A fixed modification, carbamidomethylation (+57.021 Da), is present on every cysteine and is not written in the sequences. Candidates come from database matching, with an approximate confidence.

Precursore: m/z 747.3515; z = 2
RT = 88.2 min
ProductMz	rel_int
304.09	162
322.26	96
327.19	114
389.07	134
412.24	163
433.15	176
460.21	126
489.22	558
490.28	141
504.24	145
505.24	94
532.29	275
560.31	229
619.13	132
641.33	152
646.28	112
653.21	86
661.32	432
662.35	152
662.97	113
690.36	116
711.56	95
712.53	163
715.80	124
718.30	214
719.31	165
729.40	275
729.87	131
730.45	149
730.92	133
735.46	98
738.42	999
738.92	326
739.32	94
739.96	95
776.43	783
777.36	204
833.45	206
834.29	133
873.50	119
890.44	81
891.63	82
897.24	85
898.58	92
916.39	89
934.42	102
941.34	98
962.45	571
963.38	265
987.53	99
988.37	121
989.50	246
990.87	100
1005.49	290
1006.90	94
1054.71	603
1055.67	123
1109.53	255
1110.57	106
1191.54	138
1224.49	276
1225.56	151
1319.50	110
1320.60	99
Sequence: VAVDFWDTAGQER
How sure: almost certain
Modifications: none
Molecular formula: C66H96N18O22
Mass error: -4.2 ppm
Intensity explained: 56%
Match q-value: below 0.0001
Protein: Uncharacterized protein (AB1Y20_000543, A0AB34KAD5)
Organism: Prymnesium parvum
Precursor neutral mass: 1492.688 Da
Fragment annotation: prec-H2O^2+ (738.42) | y7 (776.43) | y8 (962.45) | y4 (489.22) | y6 (661.32) | b9 (1005.49) | y10 (1224.49) | b5 (532.29) | y8 iso1 (963.38) | y9 (1109.53) | y5 (560.31) | b6 (718.30) | b7 (833.45) | y7 iso1 (777.36) | y2 (304.09) | y10 iso1 (1225.56) | a5 (504.24) | y4 iso1 (490.28) | b7 iso1 (834.29) | a6 (690.36) | b12 (1319.50) | y9 iso1 (1110.57) | b8 (934.42) | b9-H2O (987.53) | b12 iso1 (1320.60) | b8-H2O (916.39)

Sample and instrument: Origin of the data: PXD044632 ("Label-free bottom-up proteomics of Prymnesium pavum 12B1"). Material from Prymnesium parvum was analysed. Sample details: strain: 12B1; material: lyophilized cell pellet; extract: tryptic peptides (urea/SDS lysate). Protein cleavage by trypsin. Acquired on Orbitrap Fusion with CID. Low-resolution MS/MS; allow 0.5 m/z on fragment masses.